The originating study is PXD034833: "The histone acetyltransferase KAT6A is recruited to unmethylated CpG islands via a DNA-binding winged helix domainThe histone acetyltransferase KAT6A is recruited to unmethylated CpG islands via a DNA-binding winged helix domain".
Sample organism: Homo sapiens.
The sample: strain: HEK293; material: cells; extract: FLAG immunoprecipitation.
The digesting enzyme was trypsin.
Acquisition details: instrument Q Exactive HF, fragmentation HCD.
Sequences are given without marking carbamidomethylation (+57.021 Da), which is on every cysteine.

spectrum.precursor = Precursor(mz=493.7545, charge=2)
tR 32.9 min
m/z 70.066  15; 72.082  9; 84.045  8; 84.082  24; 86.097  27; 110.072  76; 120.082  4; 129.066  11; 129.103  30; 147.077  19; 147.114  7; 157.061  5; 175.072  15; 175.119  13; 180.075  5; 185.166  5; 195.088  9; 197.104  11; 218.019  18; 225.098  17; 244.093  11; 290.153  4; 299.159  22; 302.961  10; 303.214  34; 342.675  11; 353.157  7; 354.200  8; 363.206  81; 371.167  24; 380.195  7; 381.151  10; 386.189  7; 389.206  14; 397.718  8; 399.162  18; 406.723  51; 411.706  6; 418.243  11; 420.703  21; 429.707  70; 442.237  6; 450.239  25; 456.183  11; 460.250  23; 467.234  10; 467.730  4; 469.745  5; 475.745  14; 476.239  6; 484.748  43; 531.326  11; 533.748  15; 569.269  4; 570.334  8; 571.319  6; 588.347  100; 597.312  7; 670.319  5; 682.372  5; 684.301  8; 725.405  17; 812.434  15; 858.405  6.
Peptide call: SSSHGLDRK
Estimated confidence: confident
Modified residues: none
Bonds covered: 8 of 8
Organism: Homo sapiens
Precursor neutral mass: 985.494 Da
Residues whose order the peaks leave open: none
Peaks accounted for:
immonium K-NH3	84.082
immonium L/I	86.097
immonium H	110.072
y1-H2O+	129.103
a2+	147.077
y1+	147.114
b2-H2O+	157.061
b2+	175.072
HG internal	195.088
SH-CO internal	197.104
SH internal	225.098
b3-H2O+	244.093
y2+	303.214
y6-H2O++	354.200
y6++	363.206
a4+	371.167
b4-H2O+	381.151
y7-H2O++	397.718
b4+	399.162
y7++	406.723
y3+	418.243
b8++	420.703
y8++	450.239
b5+	456.183
prec-H2O++	484.748
y4+	531.326
b6+	569.269
y5-H2O+	570.334
y5-NH3+	571.319
y5+	588.347
b7+	684.301
y6+	725.405
y7+	812.434